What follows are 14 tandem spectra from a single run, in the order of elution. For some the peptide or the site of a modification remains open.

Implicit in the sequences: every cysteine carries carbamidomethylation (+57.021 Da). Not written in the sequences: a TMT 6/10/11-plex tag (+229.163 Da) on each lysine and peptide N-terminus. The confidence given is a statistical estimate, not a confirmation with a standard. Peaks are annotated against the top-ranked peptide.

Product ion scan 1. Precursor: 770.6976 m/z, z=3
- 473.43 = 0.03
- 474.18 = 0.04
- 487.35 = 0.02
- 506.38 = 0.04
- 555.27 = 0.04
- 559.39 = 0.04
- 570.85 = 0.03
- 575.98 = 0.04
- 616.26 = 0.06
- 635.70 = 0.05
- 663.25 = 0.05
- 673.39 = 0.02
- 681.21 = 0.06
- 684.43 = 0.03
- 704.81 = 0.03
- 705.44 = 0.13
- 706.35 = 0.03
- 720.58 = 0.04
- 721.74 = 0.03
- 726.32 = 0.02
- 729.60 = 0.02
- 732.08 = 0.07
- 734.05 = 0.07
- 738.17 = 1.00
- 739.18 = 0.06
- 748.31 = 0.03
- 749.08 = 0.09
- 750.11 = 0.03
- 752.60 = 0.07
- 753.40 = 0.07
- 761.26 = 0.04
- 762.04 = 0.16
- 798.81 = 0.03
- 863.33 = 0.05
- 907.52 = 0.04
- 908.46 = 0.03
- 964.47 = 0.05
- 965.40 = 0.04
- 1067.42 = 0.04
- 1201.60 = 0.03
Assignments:
487.35 y4
616.26 y5 +E
1201.60 y10
907.52 b6
684.43 b10^2
705.44 b4-H2O
506.38 b8-H3PO4^2
570.85 b9-H3PO4^2
798.81 b13-H3PO4^2
863.33 b14-H3PO4^2
738.17 precursor-H3PO4^3
Top candidate: AS[+79.9663]RVPSSDEEVVEEPQSR (about even) / ASRVPS[+79.9663]SDEEVVEEPQSR (less likely) / ASRVPSS[+79.9663]DEEVVEEPQSR (less likely)

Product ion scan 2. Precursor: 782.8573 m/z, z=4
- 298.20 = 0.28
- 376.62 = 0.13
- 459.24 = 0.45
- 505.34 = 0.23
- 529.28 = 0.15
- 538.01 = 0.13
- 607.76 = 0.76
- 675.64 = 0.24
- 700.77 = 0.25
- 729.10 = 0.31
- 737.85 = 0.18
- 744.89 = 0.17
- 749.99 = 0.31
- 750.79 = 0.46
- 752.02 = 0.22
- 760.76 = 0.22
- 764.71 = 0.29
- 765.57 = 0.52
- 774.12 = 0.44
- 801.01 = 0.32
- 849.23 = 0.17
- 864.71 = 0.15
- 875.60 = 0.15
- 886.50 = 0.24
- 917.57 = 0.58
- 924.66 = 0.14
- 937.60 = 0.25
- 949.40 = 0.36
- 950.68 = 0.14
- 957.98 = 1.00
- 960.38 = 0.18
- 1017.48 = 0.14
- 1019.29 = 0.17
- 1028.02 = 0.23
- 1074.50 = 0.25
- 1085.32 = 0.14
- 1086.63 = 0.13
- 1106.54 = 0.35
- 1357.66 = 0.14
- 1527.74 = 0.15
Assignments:
505.34 y2 +EK
917.57 y6
459.24 y6^2
607.76 y9^2 +PAE
700.77 y11^2 +GE
886.50 y15^2
1028.02 y18^2 +PGE
1085.32 y20^2 +GG
960.38 b6
1017.48 b7 +G
1074.50 b8 +G
538.01 b8^2
1357.66 b11 +PGE
765.57 b13^2 +DG
864.71 b15^2 +AQ
957.98 b17^2 +GE
1106.54 b20^2 +PAE
Top candidate: CVDNNQGGPGEDGAQGEPAEPEDAEK (highly likely)
PTMs: only the fixed ones
Error: -1.3 ppm
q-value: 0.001

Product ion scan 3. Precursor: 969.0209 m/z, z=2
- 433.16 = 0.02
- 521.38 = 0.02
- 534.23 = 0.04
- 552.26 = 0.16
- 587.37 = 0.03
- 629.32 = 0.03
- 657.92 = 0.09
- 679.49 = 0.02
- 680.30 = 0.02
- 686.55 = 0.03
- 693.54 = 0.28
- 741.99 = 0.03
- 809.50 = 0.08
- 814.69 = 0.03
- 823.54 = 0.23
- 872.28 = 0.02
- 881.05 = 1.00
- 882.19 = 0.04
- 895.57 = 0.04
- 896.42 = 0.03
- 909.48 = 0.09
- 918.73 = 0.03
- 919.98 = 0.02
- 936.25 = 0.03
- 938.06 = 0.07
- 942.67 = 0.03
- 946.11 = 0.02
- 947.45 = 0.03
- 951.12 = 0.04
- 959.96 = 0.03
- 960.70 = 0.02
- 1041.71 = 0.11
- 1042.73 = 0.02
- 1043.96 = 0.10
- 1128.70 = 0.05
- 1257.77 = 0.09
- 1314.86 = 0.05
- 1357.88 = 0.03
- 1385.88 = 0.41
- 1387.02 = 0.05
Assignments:
552.26 y5
809.50 y8 +EGA
587.37 b1 +K
686.55 b2 +V
814.69 b3 +Q
942.67 b4 +Q
1041.71 b5 +V
1128.70 b6 +S
1257.77 b7 +E
1314.86 b8 +G
657.92 b8^2
1385.88 b9 +A
693.54 b9^2
741.99 b10^2 +P
823.54 b11^2 +Y
881.05 b12^2 +N[+0.9840]
909.48 b13^2 +G
534.23 y5-H2O
1357.88 a9
1042.73 b5 13C
1387.02 b9 13C
Top candidate: KVQQVSEGAPYN[+0.9840]GT (almost certain)
PTMs: deamidation on N12
Error: -1.8 ppm
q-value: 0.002

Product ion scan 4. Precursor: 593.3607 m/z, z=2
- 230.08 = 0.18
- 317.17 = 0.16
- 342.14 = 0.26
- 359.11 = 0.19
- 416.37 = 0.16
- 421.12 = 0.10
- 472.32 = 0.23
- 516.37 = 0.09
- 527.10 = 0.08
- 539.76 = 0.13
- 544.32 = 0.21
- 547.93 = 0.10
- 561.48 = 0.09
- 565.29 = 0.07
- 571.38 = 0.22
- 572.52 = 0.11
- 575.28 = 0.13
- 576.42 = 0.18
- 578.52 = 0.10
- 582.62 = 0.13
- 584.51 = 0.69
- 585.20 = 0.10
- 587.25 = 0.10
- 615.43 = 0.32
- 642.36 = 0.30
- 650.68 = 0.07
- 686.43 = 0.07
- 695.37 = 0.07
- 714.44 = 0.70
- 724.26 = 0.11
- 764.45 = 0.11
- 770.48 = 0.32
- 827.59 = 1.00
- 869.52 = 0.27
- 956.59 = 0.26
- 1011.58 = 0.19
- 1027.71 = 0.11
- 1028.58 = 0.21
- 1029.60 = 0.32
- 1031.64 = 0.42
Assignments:
359.11 y3 +PSR
472.32 y4 +I
571.38 y5 +V
642.36 y6 +A
770.48 y7 +Q
869.52 y8 +V
317.17 b1 +S
416.37 b2 +V
544.32 b3 +Q
615.43 b4 +A
714.44 b5 +V
827.59 b6 +I
1011.58 b8 +PS
342.14 y3-NH3
516.37 a3
686.43 a5
584.51 precursor-H2O^2
572.52 y5 13C
Top candidate: SVQAVIPSR (almost certain)
PTMs: only the fixed ones
Error: -1.0 ppm
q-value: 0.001

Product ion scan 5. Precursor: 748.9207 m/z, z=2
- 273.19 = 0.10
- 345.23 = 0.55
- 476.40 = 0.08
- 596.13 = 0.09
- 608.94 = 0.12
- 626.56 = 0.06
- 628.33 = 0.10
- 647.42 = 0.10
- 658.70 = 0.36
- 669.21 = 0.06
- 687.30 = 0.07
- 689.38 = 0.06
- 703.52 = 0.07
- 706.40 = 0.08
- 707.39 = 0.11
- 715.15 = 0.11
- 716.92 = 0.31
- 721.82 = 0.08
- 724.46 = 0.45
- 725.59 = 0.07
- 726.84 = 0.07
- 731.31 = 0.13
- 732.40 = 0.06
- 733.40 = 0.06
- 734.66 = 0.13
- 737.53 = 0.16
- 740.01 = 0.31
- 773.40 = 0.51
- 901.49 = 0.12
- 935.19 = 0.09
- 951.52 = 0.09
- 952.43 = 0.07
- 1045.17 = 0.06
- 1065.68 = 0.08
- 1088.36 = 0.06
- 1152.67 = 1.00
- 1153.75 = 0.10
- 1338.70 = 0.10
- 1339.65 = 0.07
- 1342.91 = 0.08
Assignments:
724.46 y4
1065.68 y7 +ILD
1152.67 y8 +S
345.23 b1 +N[+0.9840]
773.40 b5
901.49 b6 +Q
706.40 y4-H2O
707.39 y4-NH3
740.01 precursor-H2O^2
725.59 y4 13C
1153.75 y8 13C
Top candidate: N[+0.9840]SILDQYGK (almost certain)
PTMs: deamidation on N1
Error: -1.3 ppm
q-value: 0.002

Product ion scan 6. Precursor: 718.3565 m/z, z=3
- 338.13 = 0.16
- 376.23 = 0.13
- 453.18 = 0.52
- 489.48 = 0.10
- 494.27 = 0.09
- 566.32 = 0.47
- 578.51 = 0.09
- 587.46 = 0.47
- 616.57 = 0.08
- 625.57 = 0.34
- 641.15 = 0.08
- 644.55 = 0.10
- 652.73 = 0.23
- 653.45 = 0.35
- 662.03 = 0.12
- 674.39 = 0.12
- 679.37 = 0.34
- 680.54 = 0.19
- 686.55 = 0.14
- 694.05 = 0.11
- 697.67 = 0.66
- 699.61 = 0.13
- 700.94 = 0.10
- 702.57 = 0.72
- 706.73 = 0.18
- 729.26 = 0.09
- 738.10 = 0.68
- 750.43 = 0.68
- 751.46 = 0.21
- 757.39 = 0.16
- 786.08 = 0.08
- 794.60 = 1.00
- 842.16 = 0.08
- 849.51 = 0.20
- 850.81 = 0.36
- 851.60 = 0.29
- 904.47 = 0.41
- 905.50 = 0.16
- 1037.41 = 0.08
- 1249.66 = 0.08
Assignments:
338.13 y2 +YR
453.18 y3 +D
566.32 y4 +L
679.37 y5 +L
750.43 y6 +A
849.51 y7 +V
1037.41 y9 +GM
1249.66 y11 +PD
625.57 y11^2
904.47 b6
587.46 b9^2 +PDG
652.73 b10^2 +M
702.57 b11^2 +V
738.10 b12^2 +A
794.60 b13^2 +L
850.81 b14^2 +L
616.57 y11-H2O^2
578.51 b9-H2O^2
842.16 b14-H2O^2
680.54 y5 13C
751.46 y6 13C
905.50 b6 13C
Top candidate: IGENM[+15.9949]NPDGMVALLDYR (almost certain)
PTMs: oxidation on M5
Error: -0.9 ppm
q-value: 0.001

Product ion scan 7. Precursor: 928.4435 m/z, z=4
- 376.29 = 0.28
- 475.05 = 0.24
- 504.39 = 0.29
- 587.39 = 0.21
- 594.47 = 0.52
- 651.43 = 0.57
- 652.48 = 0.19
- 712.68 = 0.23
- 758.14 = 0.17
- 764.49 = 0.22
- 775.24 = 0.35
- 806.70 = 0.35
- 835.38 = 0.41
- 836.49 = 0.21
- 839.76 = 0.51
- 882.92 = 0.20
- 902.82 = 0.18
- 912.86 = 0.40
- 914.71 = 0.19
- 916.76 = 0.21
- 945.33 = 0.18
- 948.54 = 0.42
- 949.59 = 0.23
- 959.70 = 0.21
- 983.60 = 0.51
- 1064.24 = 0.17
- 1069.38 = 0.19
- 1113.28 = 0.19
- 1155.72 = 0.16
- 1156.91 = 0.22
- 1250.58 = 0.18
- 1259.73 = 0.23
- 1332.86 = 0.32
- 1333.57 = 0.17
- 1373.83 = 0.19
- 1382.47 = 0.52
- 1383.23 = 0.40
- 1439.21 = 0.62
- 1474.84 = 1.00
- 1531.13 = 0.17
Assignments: none
Top candidate: not identified

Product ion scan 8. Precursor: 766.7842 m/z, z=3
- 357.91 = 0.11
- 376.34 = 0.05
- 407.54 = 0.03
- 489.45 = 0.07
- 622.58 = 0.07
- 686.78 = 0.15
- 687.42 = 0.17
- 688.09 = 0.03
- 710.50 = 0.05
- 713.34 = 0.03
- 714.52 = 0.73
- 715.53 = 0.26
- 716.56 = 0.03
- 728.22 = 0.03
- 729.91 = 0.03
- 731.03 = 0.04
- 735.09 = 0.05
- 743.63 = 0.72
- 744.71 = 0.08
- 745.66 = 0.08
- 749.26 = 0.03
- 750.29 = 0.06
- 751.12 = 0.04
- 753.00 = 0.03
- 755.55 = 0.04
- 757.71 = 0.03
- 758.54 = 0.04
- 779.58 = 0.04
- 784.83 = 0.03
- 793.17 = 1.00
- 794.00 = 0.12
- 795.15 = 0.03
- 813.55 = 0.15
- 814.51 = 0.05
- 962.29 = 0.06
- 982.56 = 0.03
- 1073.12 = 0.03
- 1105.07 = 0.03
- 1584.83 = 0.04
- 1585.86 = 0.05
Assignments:
376.34 y1 +K
489.45 y2 +I
714.52 y4 +PQ
357.91 y4^2
813.55 y5 +V
622.58 b8^2
686.78 b9^2 +E
743.63 b10^2 +I
1584.83 b11 +V
793.17 b11^2
962.29 b14^2 +PQI
982.56 b6-H2O
715.53 y4 13C
Top candidate: RALPFWNEEIVPQIK (almost certain)
PTMs: only the fixed ones
Error: +0.3 ppm
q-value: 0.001

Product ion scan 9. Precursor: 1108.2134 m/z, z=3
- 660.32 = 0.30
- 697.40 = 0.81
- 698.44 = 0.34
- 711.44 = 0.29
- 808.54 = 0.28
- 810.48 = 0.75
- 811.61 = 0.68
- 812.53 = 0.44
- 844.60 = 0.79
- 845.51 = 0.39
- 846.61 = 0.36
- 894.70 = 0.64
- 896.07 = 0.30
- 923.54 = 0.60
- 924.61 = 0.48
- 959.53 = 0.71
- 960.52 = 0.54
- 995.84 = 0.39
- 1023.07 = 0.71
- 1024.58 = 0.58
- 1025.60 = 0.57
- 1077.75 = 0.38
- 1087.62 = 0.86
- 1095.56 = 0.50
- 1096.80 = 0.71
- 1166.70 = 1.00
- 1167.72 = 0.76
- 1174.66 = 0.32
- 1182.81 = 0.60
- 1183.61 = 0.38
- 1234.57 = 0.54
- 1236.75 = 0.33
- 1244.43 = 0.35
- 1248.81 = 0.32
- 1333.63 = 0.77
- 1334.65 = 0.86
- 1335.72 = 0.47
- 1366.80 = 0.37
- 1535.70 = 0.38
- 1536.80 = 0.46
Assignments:
697.40 y6
810.48 y7 +L
923.54 y8 +L
1024.58 y9 +T
1095.56 y10 +A
1166.70 y11 +A
1366.80 y13 +SL
894.70 y17^2
995.84 y19^2 +SD
1182.81 y22^2 +CDV
660.32 b3 +VLW[+31.9898]
844.60 b5 +LA
959.53 b6 +D
1234.57 b8 +CD
1333.63 b9 +V
1535.70 b11 +SD
698.44 y6 13C
845.51 b5 13C
960.52 b6 13C
1167.72 y11 13C
Top candidate: VLW[+31.9898]LADCDVSDSSCSSLAATLLANHSLR (about even)

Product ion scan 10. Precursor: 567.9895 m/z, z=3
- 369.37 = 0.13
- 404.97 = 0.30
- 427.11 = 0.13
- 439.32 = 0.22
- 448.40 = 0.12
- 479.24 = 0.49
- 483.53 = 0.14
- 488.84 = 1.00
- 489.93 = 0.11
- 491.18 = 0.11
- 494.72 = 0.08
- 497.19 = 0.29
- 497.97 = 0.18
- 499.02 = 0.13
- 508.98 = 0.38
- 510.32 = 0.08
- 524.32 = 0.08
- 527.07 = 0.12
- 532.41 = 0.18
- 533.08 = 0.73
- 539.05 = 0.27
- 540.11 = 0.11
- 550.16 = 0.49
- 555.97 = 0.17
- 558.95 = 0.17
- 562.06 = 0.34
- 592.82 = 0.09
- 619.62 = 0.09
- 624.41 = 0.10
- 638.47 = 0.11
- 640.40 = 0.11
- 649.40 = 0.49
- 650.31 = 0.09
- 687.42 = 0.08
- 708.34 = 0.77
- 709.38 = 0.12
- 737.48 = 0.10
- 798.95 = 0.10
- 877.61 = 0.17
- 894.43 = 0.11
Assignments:
427.11 y4
708.34 y7 +PAL
894.43 y9 +SV
624.41 b4
737.48 b5 +L
448.40 b7^2 +AS
638.47 b11^2
687.42 b12^2 +P
798.95 b14^2 +SD[+21.9819]
488.84 b8-H2O^2
562.06 precursor-H2O^3
709.38 y7 13C
Top candidate: LLPALASVPALPSDS, carrying a sodium ion in place of a proton (+21.982 Da) at an undetermined site (about even)

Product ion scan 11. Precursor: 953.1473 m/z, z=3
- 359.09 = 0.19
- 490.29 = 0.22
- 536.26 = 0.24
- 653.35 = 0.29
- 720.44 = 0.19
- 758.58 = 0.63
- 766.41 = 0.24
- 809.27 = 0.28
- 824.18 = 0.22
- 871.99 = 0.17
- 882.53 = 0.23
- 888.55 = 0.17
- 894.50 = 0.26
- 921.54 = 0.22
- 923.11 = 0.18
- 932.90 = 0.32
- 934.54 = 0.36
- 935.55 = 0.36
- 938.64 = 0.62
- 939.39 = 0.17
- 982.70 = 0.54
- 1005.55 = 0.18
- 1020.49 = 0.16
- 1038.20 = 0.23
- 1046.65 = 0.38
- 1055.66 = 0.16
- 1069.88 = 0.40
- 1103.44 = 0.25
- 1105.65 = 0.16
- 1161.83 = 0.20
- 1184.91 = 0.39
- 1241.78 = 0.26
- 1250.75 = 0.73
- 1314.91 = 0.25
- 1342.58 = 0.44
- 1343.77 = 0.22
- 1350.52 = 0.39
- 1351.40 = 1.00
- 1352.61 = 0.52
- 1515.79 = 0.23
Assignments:
536.26 y2 +CK
720.44 y4 +AL
1515.79 y11
758.58 y11^2
809.27 y12^2 +T
882.53 y13^2 +F
982.70 y15^2 +SL
1046.65 y16^2 +Q
1103.44 y17^2 +L
1184.91 y18^2 +Y
490.29 b2 +EM
653.35 b3 +Y
766.41 b4 +L
894.50 b5 +Q
1342.58 b9
1069.88 b16^2
1161.83 b18^2 +AL
1343.77 b9 13C
Top candidate: EMYLQSLFTPGQFTNEALCK, carrying a sodium ion in place of a proton (+21.982 Da) at an undetermined site (highly likely)

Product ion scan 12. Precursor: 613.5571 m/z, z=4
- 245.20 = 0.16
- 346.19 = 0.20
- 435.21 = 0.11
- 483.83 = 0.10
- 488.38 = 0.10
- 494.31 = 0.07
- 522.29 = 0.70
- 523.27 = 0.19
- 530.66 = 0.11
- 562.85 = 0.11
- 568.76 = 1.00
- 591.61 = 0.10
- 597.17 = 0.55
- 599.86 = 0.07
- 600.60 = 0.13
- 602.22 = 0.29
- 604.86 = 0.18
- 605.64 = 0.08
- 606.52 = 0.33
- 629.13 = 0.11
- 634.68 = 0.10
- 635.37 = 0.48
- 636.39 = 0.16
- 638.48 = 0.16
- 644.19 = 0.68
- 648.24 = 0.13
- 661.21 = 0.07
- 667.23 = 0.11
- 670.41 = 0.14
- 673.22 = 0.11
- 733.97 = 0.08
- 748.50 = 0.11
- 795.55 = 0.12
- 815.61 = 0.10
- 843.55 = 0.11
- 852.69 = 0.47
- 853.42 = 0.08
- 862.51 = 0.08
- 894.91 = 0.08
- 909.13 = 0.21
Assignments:
435.21 y3 +FLR
522.29 y4 +S
635.37 y5 +L
748.50 y6 +I
862.51 y7 +N
488.38 y8^2 +L
733.97 y12^2
815.61 y13^2 +Y
648.24 b4
795.55 b12^2
852.69 b13^2 +N
909.13 b14^2 +I
843.55 b13-H2O^2
523.27 y4 13C
636.39 y5 13C
Top candidate: TMADSSYQPEVLNILSFLR with a calcium ion in place of two protons (+37.947 Da) (unlocalised) (highly likely)

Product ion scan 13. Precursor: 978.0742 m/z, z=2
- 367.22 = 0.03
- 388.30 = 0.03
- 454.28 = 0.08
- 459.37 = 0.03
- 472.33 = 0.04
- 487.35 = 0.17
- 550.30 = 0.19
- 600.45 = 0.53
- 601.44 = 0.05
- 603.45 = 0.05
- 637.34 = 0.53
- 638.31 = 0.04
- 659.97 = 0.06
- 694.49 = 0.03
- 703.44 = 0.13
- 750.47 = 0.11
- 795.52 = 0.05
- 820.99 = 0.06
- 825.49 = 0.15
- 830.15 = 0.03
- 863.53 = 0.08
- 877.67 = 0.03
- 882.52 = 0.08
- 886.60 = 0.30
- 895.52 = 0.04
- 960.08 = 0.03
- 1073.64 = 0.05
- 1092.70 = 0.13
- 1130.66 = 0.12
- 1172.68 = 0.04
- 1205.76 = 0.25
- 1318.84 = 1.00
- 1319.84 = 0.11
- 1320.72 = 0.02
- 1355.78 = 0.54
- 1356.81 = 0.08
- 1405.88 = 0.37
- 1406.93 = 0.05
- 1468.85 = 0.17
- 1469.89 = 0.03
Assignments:
550.30 y5
637.34 y6 +S
750.47 y7 +L
863.53 y8 +L
1073.64 y10 +PL
1130.66 y11 +G
1355.78 y13 +PQ
1468.85 y14 +L
388.30 b2 +GT
487.35 b3 +V
600.45 b4 +L
825.49 b6 +PQ
882.52 b7 +G
1092.70 b9 +PL
1205.76 b10 +L
1318.84 b11 +L
1405.88 b12 +S
459.37 a3
601.44 b4 13C
638.31 y6 13C
1319.84 b11 13C
1356.81 y13 13C
1406.93 b12 13C
1469.89 y14 13C
Top candidate: GTVLPQGPLLLSPSSLF (almost certain)
PTMs: only the fixed ones
Error: -0.2 ppm
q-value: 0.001

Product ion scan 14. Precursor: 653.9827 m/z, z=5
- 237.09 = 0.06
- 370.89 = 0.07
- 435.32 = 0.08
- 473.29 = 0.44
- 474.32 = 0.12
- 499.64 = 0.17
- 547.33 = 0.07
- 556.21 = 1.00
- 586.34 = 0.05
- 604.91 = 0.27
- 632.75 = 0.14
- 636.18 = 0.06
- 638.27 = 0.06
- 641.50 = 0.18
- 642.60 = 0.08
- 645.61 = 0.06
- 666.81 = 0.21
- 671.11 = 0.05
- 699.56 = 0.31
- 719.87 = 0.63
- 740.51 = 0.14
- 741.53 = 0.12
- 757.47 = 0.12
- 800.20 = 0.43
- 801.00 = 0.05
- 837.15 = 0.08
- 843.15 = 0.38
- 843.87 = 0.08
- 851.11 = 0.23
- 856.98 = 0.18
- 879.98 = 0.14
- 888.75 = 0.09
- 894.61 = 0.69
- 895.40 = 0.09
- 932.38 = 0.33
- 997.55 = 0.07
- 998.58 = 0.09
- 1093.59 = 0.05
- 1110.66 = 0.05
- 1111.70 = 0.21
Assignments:
473.29 y2 +PK
237.09 y2^2
586.34 y3 +L
699.56 y4 +I
719.87 y17^3
757.47 y18^3 +L
800.20 y19^3 +Q
843.15 y20^3 +E
641.50 b5
740.51 b6 +V
370.89 b6^2
435.32 b7^2 +E
997.55 b8 +Q
1110.66 b9 +L
1093.59 b9-NH3
474.32 y2 13C
642.60 b5 13C
Top candidate: ALGLGVEQLPVVFEDVVLHQATILPK with a sodium ion in place of a proton (+21.982 Da) (unlocalised) (about even)

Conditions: The biological material was derived from Homo sapiens. The sample: fraction: 2. Digestion enzyme: trypsin. MS instrument: Orbitrap Fusion Lumos | fragmentation: CID. Fragments were measured at unit resolution, so match them within 0.5 m/z.